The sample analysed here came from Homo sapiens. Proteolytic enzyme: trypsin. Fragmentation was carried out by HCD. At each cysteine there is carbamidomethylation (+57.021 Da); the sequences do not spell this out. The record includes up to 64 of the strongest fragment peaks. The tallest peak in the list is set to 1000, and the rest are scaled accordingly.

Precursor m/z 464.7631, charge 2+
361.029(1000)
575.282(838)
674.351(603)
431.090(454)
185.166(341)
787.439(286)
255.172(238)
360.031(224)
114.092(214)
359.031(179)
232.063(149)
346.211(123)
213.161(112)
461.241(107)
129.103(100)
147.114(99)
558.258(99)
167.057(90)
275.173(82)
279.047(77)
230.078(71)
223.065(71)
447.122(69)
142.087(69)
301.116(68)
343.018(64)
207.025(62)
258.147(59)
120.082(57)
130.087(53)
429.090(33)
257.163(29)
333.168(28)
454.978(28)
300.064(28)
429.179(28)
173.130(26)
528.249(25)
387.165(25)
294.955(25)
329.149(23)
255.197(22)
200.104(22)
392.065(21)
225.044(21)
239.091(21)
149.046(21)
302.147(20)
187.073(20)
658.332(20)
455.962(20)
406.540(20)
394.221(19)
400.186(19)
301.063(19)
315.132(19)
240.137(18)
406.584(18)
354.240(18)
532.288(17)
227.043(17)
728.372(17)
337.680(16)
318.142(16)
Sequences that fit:
  [+42.0106]-VLVNDAQK (prob. 0.99)
Mods: acetylation on the N-terminus | Formula: C40H69N11O14 | Calculated monoisotopic mass: 927.5025 Da | Share of listed intensity explained: 56% | Taxon: Homo sapiens | Precursor neutral mass: 927.512 Da | Residues whose order the peaks leave open: none
Explained peaks: 575.282 y5, 674.351 y6, 185.166 LV-CO internal, 787.439 y7, 255.172 b2, 114.092 a1, 346.211 y3, 213.161 LV internal, 461.241 y4, 129.103 y1-H2O, 147.114 y1, 558.258 y5-NH3, 275.173 y2, 230.078 ND internal, 142.087 b1, 301.116 NDA internal, 258.147 y2-NH3, 130.087 y1-NH3, 257.163 y2-H2O, 429.179 NDAQ internal, 329.149 VND internal, 200.104 AQ internal, 187.073 DA internal, 394.221 y7^2, 400.186 VNDA internal, 315.132 DAQ internal, 354.240 b3, 337.680 y6^2